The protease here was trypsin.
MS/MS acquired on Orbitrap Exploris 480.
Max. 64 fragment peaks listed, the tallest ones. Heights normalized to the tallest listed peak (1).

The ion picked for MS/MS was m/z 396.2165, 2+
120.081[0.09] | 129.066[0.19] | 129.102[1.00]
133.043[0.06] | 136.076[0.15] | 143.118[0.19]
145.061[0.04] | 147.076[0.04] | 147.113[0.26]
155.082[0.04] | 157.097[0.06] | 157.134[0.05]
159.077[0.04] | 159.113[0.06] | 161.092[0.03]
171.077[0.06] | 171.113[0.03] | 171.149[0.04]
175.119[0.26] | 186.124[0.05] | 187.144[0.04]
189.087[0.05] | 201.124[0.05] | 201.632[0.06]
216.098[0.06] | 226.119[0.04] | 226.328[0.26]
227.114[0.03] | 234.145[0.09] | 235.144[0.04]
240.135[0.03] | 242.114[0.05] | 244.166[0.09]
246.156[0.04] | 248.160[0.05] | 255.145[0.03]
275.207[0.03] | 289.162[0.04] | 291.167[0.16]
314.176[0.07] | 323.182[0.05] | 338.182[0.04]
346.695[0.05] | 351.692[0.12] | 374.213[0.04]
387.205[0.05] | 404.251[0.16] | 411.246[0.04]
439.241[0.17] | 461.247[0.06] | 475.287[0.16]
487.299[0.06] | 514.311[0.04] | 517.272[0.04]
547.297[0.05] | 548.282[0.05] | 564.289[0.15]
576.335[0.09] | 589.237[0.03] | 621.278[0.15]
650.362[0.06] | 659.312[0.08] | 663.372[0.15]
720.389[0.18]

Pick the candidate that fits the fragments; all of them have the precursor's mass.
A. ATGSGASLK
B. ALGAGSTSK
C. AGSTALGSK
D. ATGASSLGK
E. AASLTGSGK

It's C: AGSTALGSK.

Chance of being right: 99%
Assigned peaks:
y1 147.113
y2 234.145
y3 291.167
y4 404.251
y5 475.287
y6 576.335
y7 663.372
y8 720.389
b2 129.066
b3 216.098
y1-H2O 129.102
y7-H2O++ 323.182
y8-H2O++ 351.692